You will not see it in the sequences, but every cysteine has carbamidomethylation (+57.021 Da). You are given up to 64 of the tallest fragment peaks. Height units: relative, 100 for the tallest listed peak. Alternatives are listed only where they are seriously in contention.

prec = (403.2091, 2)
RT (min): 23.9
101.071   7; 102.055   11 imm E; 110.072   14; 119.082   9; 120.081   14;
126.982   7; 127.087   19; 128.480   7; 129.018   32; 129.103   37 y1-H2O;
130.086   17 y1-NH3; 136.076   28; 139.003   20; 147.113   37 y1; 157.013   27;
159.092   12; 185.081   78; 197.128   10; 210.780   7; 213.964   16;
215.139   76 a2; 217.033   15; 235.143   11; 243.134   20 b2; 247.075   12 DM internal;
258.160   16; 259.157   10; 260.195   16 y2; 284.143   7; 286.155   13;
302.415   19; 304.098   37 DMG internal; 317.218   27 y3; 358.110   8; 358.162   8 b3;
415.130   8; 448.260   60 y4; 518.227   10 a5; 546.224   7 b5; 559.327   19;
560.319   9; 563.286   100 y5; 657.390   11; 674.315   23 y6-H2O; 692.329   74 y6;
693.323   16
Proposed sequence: LEDMGLK
Posterior probability: 99%
Formula: C34H60N8O12S; Monoisotopic mass: 804.4051 Da; Precursor mass error: -1.9 ppm; Intensity explained: 55%; Bonds covered: 6 of 6; Organism: Homo sapiens; Precursor neutral mass: 804.404 Da; Order taken from the database: none

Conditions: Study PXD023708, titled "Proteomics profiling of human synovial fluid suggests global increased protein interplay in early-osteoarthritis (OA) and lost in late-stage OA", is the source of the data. Derived from Homo sapiens. The study profiles the synovial fluid proteome of patients with late-stage knee osteoarthritis (arthroplasty), early knee osteoarthritis (arthroscopy for degenerative meniscal tear) and deceased controls without knee osteoarthritis. It examines differential expression and protein co-expression across the groups. Samples were measured mainly by data-independent acquisition, with some data-dependent runs. The sample: material: synovial fluid; clinical group: knee osteoarthritis. Proteins were subjected to digestion with trypsin. Instrument: Q Exactive HF-X; fragmentation: HCD.